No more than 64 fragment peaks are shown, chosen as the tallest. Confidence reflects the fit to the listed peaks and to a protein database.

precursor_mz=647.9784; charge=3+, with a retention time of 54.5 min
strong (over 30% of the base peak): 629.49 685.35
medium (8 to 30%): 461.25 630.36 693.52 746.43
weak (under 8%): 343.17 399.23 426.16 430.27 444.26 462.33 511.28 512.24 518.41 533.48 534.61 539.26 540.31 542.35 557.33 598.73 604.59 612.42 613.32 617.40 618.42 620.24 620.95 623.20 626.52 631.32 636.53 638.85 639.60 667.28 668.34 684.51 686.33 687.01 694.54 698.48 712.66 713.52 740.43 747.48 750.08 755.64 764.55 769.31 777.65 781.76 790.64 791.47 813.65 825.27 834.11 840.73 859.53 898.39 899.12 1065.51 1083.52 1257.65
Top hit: EADQIQPGDELEVELEK
Assignment confidence: 99%
Could also be: none
PTMs: none
Molecular formula: C82H132N20O34
Intensity explained: 62%
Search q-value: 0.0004
What each peak is:
mz,ion
518.41,y4
617.40,y5
746.43,y6
859.53,y7
1257.65,y11
629.49,y11^2
693.52,y12^2
750.08,y13^2
444.26,b4
557.33,b5
685.35,b6
1083.52,b10
834.11,b15^2
539.26,b5-H2O
667.28,b6-H2O
668.34,b6-NH3
540.31,b5-H2O 13C
618.42,y5 13C
686.33,b6 13C
747.48,y6 13C

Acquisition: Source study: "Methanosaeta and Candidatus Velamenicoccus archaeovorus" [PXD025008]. Sample conditions: run type: fraction series; organism: Methanosaeta and Candidatus Velamenicoccus archaeovorus (enrichment culture); material: cells; medium: methanogenic medium with limonene as carbon source; fraction: gel slice 10. Protease for the digest: trypsin. Instrument used: LTQ Orbitrap Velos. Fragmentation used: CID. Expect fragment mass errors of up to 0.5 m/z.